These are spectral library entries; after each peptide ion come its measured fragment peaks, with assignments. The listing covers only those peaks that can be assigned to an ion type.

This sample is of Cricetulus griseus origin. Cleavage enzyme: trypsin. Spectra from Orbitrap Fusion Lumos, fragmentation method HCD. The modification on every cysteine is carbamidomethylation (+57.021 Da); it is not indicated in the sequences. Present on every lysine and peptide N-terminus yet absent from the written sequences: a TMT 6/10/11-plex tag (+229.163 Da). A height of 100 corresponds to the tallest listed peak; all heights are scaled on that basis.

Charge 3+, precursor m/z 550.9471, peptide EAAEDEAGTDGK
mz: 141.066 ab: 4 ann: int. GT-H2O
mz: 159.076 ab: 5 ann: int. GT
mz: 189.087 ab: 2 ann: int. TD-CO
mz: 199.071 ab: 4 ann: int. TD-H2O
mz: 217.082 ab: 4 ann: int. TD
mz: 227.066 ab: 6 ann: int. ED-H2O
mz: 230.170 ab: 41 ann: tag ion
mz: 245.077 ab: 16 ann: int. ED
mz: 316.184 ab: 3 ann: y4-H2O++
mz: 331.218 ab: 4 ann: a1
mz: 344.695 ab: 16 ann: y5-H2O++
mz: 359.213 ab: 12 ann: b1
mz: 376.276 ab: 18 ann: y1
mz: 380.214 ab: 2 ann: y6-H2O++
mz: 430.249 ab: 24 ann: b2
mz: 433.297 ab: 83 ann: y2
mz: 473.292 ab: 6 ann: a3
mz: 501.287 ab: 41 ann: b3
mz: 530.314 ab: 6 ann: y3-H2O
mz: 548.324 ab: 45 ann: y3
mz: 602.334 ab: 7 ann: a4
mz: 630.329 ab: 41 ann: b4
mz: 649.372 ab: 9 ann: y4
mz: 688.382 ab: 19 ann: y5-H2O
mz: 706.393 ab: 21 ann: y5
mz: 727.346 ab: 4 ann: b5-H2O
mz: 745.356 ab: 100 ann: b5
mz: 759.420 ab: 7 ann: y6-H2O
mz: 777.430 ab: 4 ann: y6
mz: 846.404 ab: 14 ann: a6
mz: 856.388 ab: 4 ann: b6-H2O
mz: 874.398 ab: 47 ann: b6
mz: 917.441 ab: 3 ann: a7
mz: 945.435 ab: 8 ann: b7
mz: 1002.457 ab: 6 ann: b8
Certainty: almost certain, 99%

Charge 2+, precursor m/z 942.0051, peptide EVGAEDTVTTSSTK
mz: 230.170 ab: 100 ann: tag ion
mz: 331.218 ab: 37 ann: a1
mz: 359.213 ab: 61 ann: b1
mz: 376.277 ab: 20 ann: y1
mz: 458.281 ab: 41 ann: b2
mz: 515.303 ab: 28 ann: b3
mz: 586.341 ab: 24 ann: b4
mz: 715.381 ab: 21 ann: b5
mz: 830.414 ab: 31 ann: b6
mz: 931.456 ab: 20 ann: b7
mz: 933.504 ab: 25 ann: precursor-NH3++
mz: 1053.604 ab: 28 ann: y8
Certainty: almost certain, 99%

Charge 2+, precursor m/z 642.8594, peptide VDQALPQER
mz: 158.092 ab: 9 ann: y1-NH3
mz: 175.118 ab: 72 ann: y1
mz: 226.118 ab: 30 ann: int. PQ
mz: 230.170 ab: 100 ann: tag ion
mz: 287.134 ab: 6 ann: y2-NH3
mz: 301.243 ab: 22 ann: a1
mz: 304.161 ab: 7 ann: y2
mz: 329.238 ab: 22 ann: b1
mz: 355.161 ab: 19 ann: int. PQE
mz: 415.192 ab: 7 ann: y3-NH3
mz: 444.264 ab: 64 ann: b2
mz: 512.245 ab: 55 ann: y4-NH3
mz: 529.272 ab: 28 ann: y4
mz: 572.322 ab: 42 ann: b3
mz: 625.327 ab: 6 ann: y5-NH3
mz: 634.345 ab: 8 ann: precursor-NH3++
mz: 713.393 ab: 17 ann: y6
mz: 728.447 ab: 22 ann: a5
mz: 756.442 ab: 80 ann: b5
mz: 823.440 ab: 7 ann: y7-H2O
mz: 824.423 ab: 9 ann: y7-NH3
mz: 841.449 ab: 80 ann: y7
mz: 939.453 ab: 7 ann: y8-NH3
mz: 956.475 ab: 37 ann: y8
Certainty: almost certain, 99%

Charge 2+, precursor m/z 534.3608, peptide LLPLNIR
mz: 158.092 ab: 8 ann: y1-NH3
mz: 175.119 ab: 47 ann: y1
mz: 183.149 ab: 6 ann: int. LP-CO
mz: 200.139 ab: 9 ann: int. LN-CO
mz: 211.144 ab: 6 ann: int. LP
mz: 228.134 ab: 6 ann: int. LN
mz: 230.170 ab: 100 ann: tag ion
mz: 271.176 ab: 9 ann: y2-NH3
mz: 288.203 ab: 8 ann: y2
mz: 315.259 ab: 26 ann: a1
mz: 325.187 ab: 25 ann: int. PLN
mz: 343.255 ab: 55 ann: b1
mz: 385.220 ab: 9 ann: y3-NH3
mz: 402.246 ab: 3 ann: y3
mz: 428.343 ab: 10 ann: a2
mz: 438.270 ab: 14 ann: int. LPLN
mz: 456.338 ab: 96 ann: b2
mz: 525.356 ab: 4 ann: precursor-H2O++
mz: 553.391 ab: 6 ann: b3
mz: 595.356 ab: 23 ann: y5-NH3
mz: 612.382 ab: 46 ann: y5
mz: 638.481 ab: 11 ann: a4
mz: 666.475 ab: 31 ann: b4
mz: 708.441 ab: 7 ann: y6-NH3
mz: 725.467 ab: 34 ann: y6
mz: 752.522 ab: 10 ann: a5
mz: 780.518 ab: 49 ann: b5
Certainty: highly likely, 95%

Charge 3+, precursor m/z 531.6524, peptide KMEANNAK
mz: 230.170 ab: 67 ann: tag ion
mz: 294.218 ab: 14 ann: b1++
mz: 359.739 ab: 11 ann: b2++
mz: 376.277 ab: 28 ann: y1
mz: 429.303 ab: 4 ann: y2-H2O
mz: 447.313 ab: 36 ann: y2
mz: 516.800 ab: 98 ann: b5++
mz: 525.977 ab: 9 ann: precursor-NH3+++
mz: 544.331 ab: 5 ann: y3-NH3
mz: 561.356 ab: 100 ann: y3
mz: 573.821 ab: 20 ann: b6++
mz: 587.429 ab: 11 ann: b1
mz: 609.340 ab: 5 ann: b7++
mz: 858.452 ab: 4 ann: y6-NH3
mz: 875.472 ab: 16 ann: y6
mz: 1006.520 ab: 12 ann: y7
mz: 1032.592 ab: 10 ann: b5
mz: 1146.633 ab: 6 ann: b6
Certainty: almost certain, 99%